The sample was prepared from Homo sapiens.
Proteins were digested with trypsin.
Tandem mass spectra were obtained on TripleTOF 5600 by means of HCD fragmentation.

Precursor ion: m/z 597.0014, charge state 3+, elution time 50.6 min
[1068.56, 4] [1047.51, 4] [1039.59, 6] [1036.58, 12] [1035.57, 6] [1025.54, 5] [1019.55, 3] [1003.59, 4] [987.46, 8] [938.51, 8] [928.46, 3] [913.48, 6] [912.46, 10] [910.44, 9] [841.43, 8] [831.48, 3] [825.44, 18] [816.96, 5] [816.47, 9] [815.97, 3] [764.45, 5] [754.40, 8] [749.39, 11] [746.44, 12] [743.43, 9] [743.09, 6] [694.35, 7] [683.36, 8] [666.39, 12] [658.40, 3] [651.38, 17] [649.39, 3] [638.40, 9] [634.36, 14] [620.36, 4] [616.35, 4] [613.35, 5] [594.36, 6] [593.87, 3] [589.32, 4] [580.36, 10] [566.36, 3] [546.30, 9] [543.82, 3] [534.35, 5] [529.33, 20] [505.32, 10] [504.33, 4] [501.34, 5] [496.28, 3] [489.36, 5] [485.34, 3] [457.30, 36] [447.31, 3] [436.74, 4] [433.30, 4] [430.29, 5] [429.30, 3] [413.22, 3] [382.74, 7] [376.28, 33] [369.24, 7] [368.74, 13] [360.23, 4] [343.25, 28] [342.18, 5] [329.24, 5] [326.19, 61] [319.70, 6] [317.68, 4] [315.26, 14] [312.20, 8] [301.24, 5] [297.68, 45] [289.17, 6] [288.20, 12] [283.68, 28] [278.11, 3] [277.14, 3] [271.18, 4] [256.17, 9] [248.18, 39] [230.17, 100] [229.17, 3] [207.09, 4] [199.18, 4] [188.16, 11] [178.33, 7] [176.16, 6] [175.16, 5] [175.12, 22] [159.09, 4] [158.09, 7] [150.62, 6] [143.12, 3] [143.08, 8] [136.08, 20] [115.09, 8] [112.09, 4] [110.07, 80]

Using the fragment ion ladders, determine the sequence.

The precursor sits at m/z 597.0014 with charge 3+, so the neutral mass is 1787.982 Da.

Take water plus a proton (19.018) as the start and read the y series from the C-terminus:
y1 376.28: +357.26 = K(+229.16)
y2 505.32: +129.04 = E
y3 634.36: +129.04 = E
y4 749.39: +115.03 = D
y5 912.46: +163.07 = Y
y6 1025.54: +113.08 = L/I
Between the last y ion and the whole peptide (MH+): 763.45 = a stretch that the mass alone does not identify

From a start of one proton (1.007), the b ions read from the N-terminal end:
b1 343.25: +342.24 = L/I with the terminal +229.16
b2 457.30: +114.05 = N
b3 594.36: +137.06 = H
b4 651.38: +57.02 = G

From b 651.38, y 1025.54 and the neutral mass: 113.08 = L/I

Matched to [TMT6plex]-INHGILYDEEK[TMT6plex], 1787.982 Da calc. Telling L from I takes more than these masses.

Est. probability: 99%
Interpreted peaks: whole tag = 230.17; Imm-H = 110.07; b4++ = 326.19; b3++ = 297.68; b2+ = 457.30; y1+ = 376.28; b1+ = 343.25; Imm-Y = 136.08; b4+ = 651.38; a1+ = 315.26; y3+ = 634.36; y4+ = 749.39; y5+ = 912.46; y2+ = 505.32; b5++ = 382.74; b3+ = 594.36; b3-NH3++ = 289.17; y6+ = 1025.54; y3-H2O+ = 616.35; y8-H2O++ = 589.32; a2+ = 429.30; a3+ = 566.36